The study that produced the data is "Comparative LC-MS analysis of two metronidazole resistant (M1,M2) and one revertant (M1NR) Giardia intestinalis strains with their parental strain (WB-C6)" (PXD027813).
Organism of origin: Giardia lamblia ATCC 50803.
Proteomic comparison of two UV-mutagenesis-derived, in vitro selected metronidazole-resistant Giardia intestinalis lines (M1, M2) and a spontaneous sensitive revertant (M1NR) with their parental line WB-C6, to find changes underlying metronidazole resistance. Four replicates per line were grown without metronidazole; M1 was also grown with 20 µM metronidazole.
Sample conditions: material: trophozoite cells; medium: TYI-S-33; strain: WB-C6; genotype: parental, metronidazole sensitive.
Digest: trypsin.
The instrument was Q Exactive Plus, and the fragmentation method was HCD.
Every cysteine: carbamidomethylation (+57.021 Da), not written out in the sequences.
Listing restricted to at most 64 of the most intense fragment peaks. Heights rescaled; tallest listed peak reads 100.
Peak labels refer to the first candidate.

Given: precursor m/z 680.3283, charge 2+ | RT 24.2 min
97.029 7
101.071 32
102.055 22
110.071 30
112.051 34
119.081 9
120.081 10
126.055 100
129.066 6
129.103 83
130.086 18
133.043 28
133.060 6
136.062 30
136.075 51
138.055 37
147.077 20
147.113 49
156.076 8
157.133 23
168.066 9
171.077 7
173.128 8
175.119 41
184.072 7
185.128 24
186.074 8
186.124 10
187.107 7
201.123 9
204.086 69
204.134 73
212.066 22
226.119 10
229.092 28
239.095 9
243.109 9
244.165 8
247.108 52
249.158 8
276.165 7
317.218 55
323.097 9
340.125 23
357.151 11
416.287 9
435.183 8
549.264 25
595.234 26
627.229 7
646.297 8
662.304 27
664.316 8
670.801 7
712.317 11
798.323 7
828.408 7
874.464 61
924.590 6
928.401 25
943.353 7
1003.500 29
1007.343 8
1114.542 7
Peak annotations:
101.071 imm(Q)
102.055 imm(E)
129.103 y1-H2O
130.086 y1-NH3
147.113 y1
186.124 y2-H2O
187.107 y2-NH3
204.134 y2
212.066 b2-NH3
229.092 b2
317.218 y3
340.125 b3-NH3
357.151 b3
416.287 y4
874.464 y8
1003.500 y9
1114.542 y10-NH3
First choice: NNQESDQQVLGK
Confidence: 0.99
Competing matches: none close
Formula: C54H90N18O23 | Monoisotopic mass: 1358.6426 Da | Mass error: -0.4 ppm | Backbone bonds with an ion: 7 of 11 | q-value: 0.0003 | Organism: Giardia intestinalis | Residues whose order the peaks leave open: S5-Q8